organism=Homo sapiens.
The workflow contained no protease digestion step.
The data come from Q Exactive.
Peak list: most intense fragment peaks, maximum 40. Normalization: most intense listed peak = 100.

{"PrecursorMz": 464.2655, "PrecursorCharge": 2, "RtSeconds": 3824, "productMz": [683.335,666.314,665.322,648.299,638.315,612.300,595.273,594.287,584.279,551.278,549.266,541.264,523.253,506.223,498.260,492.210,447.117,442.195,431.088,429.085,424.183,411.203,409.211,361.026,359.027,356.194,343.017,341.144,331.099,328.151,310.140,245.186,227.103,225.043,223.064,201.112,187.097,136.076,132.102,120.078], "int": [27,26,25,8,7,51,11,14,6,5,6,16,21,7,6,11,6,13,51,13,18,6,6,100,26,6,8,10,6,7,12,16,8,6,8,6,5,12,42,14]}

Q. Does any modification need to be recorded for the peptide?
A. Nope.

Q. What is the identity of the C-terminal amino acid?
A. L/I, leucine or isoleucine.

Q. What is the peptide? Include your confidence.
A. {"NPETVAALL": "very strong"}

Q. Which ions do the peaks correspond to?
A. 132.102 = y1, 227.103 = int PE, 245.186 = y2, 310.140 = int PET-H2O, 328.151 = int PET, 341.144 = b3, 424.183 = b4-H2O, 442.195 = b4, 498.260 = int PETVA, 523.253 = b5-H2O, 541.264 = b5, 594.287 = b6-H2O, 595.273 = b6-NH3, 612.300 = b6, 665.322 = b7-H2O, 666.314 = b7-NH3, 683.335 = b7

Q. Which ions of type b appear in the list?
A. b3, b4, b5, b6 and b7.

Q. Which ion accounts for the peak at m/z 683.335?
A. Ion: b7. m/z: 683.335. Corresponds to the first 7 residues (NPETVAA), charge 1+.

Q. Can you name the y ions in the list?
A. y1 and y2.